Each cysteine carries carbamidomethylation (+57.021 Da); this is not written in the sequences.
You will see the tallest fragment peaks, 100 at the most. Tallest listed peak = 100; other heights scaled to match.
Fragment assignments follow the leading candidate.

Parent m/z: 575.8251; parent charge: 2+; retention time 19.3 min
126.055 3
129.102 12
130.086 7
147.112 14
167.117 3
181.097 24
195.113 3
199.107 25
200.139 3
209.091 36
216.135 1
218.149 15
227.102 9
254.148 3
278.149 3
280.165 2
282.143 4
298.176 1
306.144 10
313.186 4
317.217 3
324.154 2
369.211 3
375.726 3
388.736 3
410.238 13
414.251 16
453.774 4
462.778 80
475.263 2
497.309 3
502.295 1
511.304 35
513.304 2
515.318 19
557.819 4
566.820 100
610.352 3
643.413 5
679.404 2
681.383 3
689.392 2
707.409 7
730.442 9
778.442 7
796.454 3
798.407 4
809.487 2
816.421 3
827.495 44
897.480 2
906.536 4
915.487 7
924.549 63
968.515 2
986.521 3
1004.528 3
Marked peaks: y_1-H2O = 129.10, y_1-NH3 = 130.09, y_1 = 147.11, int PP-CO = 167.12, int PP = 195.11, a_2 = 199.11, y_2-H2O = 200.14, b_2-H2O = 209.09, int SK = 216.14, y_2 = 218.15, b_2 = 227.10, int PTV-H2O = 280.17, int PPS = 282.14, int PTV = 298.18, b_3-H2O = 306.14, int PSK = 313.19, y_3 = 317.22, b_3 = 324.15, int PTVA = 369.21, int PPSK = 410.24, y_8^2+ = 414.25, y_9-H2O^2+ = 453.77, y_9^2+ = 462.78, y_5-H2O = 497.31, y_10-H2O^2+ = 502.30, y_10^2+ = 511.30, y_5 = 515.32, p-H2O^2+ = 566.82, int PSKPTV = 610.35, y_6 = 643.41, y_7 = 730.44, y_8-H2O = 809.49, b_8-H2O = 816.42, y_8 = 827.50, y_9-H2O = 906.54, b_9-H2O = 915.49, y_9 = 924.55, b_10-H2O = 986.52
Best hit: EPPPSKPTVAK, confident, 99%
PTMs: none; Elemental formula: C52H87N13O16; Monoisotopic mass: 1149.6394 Da; Error: -3.2 ppm; Bond coverage: 9 of 10; Source protein: bMERB domain-containing protein 1 (BMERB1, Q96MC5); Position in protein: 176-186; Species: Homo sapiens; Observed mass: 1149.636 Da; Order not shown by the fragments: P7-T8

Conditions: This sample is of Homo sapiens origin. Precursors were fragmented using HCD.